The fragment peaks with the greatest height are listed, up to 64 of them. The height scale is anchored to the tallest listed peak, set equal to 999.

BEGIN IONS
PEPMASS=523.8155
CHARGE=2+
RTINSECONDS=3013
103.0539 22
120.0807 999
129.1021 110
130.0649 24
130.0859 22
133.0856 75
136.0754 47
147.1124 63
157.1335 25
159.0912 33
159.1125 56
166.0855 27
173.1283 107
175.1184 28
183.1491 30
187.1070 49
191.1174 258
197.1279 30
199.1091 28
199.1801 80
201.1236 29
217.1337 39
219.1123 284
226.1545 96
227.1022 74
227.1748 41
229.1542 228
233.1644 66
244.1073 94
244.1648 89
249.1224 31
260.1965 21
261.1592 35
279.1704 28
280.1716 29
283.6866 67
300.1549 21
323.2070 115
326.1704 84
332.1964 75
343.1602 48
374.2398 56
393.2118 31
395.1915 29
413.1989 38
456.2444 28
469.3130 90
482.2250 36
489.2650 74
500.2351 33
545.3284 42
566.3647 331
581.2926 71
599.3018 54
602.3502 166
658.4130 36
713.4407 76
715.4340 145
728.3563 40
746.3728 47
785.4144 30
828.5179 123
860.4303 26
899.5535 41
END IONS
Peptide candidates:
1. FALLLDNLK, 99%
Modified residues: none | Formula: C50H83N11O13 | Bond coverage: 8 of 8 | Residues whose order the peaks leave open: none
Assigned peaks:
| m/z | ion |
|---|---|
| 147.1124 | y1 |
| 260.1965 | y2 |
| 374.2398 | y3 |
| 489.2650 | y4 |
| 602.3502 | y5 |
| 715.4340 | y6 |
| 828.5179 | y7 |
| 899.5535 | y8 |
| 219.1123 | b2 |
| 332.1964 | b3 |
| 129.1021 | y1-H2O |
| 130.0859 | y1-NH3 |
| 191.1174 | a2 |
| 199.1801 | int LL-CO |
| 227.1748 | int LL |
| 343.1602 | int LDN |
| 456.2444 | int LLDN |
| 120.0807 | imm(F) |

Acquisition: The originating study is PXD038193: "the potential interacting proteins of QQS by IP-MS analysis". The sample was sourced from Arabidopsis thaliana. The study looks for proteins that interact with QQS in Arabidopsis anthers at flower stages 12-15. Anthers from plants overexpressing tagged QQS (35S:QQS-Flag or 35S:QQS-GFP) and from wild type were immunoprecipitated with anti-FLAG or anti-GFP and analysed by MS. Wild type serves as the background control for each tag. Conditions of this sample: material: anthers; time: flower stage 12-15; genotype: QQS overexpression (35S:QQS-Flag); extract: anti-FLAG immunoprecipitation. Protein digestion was performed with trypsin. Spectra were acquired by HCD fragmentation; the instrument was LTQ.